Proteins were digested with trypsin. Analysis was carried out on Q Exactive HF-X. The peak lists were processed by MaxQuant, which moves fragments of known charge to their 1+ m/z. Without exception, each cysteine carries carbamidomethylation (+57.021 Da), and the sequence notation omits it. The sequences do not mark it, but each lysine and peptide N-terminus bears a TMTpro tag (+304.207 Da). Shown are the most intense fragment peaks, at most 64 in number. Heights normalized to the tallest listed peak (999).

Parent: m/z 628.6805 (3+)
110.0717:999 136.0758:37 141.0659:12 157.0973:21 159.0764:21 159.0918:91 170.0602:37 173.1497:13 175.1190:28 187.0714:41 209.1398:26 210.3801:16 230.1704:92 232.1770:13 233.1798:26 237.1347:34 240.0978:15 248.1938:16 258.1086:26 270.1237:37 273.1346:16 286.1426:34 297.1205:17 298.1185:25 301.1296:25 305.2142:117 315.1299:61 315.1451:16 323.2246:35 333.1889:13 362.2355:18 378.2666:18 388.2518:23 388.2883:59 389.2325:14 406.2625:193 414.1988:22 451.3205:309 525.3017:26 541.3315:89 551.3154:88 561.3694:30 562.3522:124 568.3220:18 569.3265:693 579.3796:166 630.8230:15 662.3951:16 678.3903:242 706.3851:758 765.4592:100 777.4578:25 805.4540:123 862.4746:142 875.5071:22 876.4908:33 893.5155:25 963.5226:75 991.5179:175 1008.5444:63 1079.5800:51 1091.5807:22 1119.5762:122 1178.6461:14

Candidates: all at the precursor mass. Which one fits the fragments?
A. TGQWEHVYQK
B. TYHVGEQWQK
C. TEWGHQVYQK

Select B (TYHVGEQWQK). Number of matched b and y ions: 3 for A, 13 for B and 3 for C.

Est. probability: 99%
Ion assignments: 110.0717 imm. H, 136.0758 imm. Y, 157.0973 int. VG, 159.0764 int. GE-28, 159.0918 imm. W, 187.0714 int. GE, 209.1398 int. HV-28, 237.1347 int. HV, 240.0978 int. EQ-18, 258.1086 int. EQ, 273.1346 int. YH-28, 286.1426 int. VGE, 297.1205 int. GEQ-18, 301.1296 int. YH, 305.2142 intact tag, 315.1299 int. GEQ, 315.1451 int. QW, 378.2666 a1, 406.2625 b1, 414.1988 int. VGEQ, 451.3205 y1, 541.3315 a2, 551.3154 b2-18, 561.3694 y2-18, 562.3522 y2-17, 569.3265 b2, 579.3796 y2, 678.3903 a3, 706.3851 b3, 765.4592 y3, 777.4578 a4, 805.4540 b4, 862.4746 b5, 875.5071 y4-18, 876.4908 y4-17, 893.5155 y4, 963.5226 a6, 991.5179 b6, 1079.5800 y6, 1091.5807 a7, 1119.5762 b7, 1178.6461 y7